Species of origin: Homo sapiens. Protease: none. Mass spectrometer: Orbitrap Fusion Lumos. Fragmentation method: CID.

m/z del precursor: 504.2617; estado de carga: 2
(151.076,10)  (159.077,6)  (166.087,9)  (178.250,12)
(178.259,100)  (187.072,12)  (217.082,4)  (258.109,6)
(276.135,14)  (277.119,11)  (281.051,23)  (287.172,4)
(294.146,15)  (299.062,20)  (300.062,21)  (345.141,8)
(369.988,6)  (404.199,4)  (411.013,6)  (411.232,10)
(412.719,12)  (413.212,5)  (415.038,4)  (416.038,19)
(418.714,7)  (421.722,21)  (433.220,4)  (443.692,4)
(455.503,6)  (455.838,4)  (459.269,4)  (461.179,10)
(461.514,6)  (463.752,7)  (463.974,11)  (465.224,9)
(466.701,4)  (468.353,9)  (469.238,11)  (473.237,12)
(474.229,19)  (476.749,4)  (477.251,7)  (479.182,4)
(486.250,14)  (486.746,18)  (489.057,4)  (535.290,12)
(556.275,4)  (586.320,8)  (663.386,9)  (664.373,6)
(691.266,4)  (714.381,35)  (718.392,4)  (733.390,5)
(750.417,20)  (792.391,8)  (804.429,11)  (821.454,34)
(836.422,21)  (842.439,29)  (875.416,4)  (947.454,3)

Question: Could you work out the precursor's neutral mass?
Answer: M = (m/z − 1.00728) × 2 = 1006.509 Da.

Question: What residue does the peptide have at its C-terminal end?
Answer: Phenylalanine [F].

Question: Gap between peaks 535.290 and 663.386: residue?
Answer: Between the peaks lies a gap of 128.096, matching lysine (K), for which the residue mass is 128.095.

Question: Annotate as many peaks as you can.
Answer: y1 +F 166.087, y2 +Q 294.146, y4 +LQ 535.290, y5 +K 663.386, y6 +S 750.417, y7 +A 821.454, y7^2 411.232, b2 +GE 187.072, b3 +A 258.109, b4 +S 345.141, b5 +K 473.237, b6 +L 586.320, b7 +Q 714.381, b8 +Q 842.439, b8^2 421.722, y2-H2O 276.135, y2-NH3 277.119, y6-NH3 733.390, y7-NH3 804.429, b8-H2O^2 412.719, b8-NH3^2 413.212, a2 159.077, int(ASK) 287.172

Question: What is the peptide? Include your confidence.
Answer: GEASKLQQF (secure)

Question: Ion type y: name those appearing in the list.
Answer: y1, y2, y4, y5, y6 and y7.